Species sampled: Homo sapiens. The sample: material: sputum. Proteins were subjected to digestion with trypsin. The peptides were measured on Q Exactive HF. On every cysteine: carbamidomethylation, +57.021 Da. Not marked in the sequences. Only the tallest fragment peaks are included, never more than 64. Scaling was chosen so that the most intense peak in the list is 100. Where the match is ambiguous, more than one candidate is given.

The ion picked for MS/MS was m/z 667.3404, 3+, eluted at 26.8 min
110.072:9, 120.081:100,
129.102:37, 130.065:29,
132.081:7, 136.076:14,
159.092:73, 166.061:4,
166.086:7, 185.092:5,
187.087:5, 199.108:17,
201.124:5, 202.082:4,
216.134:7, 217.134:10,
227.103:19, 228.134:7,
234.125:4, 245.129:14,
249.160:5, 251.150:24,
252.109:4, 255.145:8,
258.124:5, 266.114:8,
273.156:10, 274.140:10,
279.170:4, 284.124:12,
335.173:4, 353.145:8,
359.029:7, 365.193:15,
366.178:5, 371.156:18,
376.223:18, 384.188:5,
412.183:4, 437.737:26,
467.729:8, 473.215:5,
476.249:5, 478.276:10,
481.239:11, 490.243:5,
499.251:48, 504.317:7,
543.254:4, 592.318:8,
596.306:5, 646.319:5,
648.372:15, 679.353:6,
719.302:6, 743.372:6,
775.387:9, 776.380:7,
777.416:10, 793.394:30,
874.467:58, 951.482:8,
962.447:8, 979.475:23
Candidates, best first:
* LHNLNSNWFPEGSKPFI | near certain
Elemental formula: C94H134N24O25
Calculated monoisotopic mass: 1998.9952 Da
Bonds covered: 13 of 16
Termini: one end was not made by the enzyme
Residues the ladder does not order: L1-H2, G12-S13, F16-I17
What each peak is:
- 110.07: imm(H)
- 120.08: imm(F)
- 159.09: imm(W)
- 199.11: int. PE-28
- 202.08: int. NS
- 216.13: int. SK
- 217.13: int. FP-28
- 227.10: int. PE
- 228.13: int. NL
- 245.13: int. FP
- 251.15: b_2
- 252.11: int. HN
- 255.15: int. GSK-18
- 266.11: int. PEG-18
- 273.16: int. GSK
- 279.17: y_2
- 284.12: int. PEG
- 365.19: b_3
- 371.16: int. PEGS
- 376.22: y_3
- 437.74: y_8(2+)
- 478.28: b_4
- 481.24: b_8-18(2+)
- 490.24: b_8(2+)
- 499.25: int. PEGSK
- 504.32: y_4
- 592.32: b_5
- 596.31: int. PEGSKP
- 648.37: y_6
- 679.35: b_6
- 775.39: b_7-18
- 777.42: y_7
- 793.39: b_7
- 874.47: y_8
- 951.48: a_8
- 962.45: b_8-17
- 979.48: b_8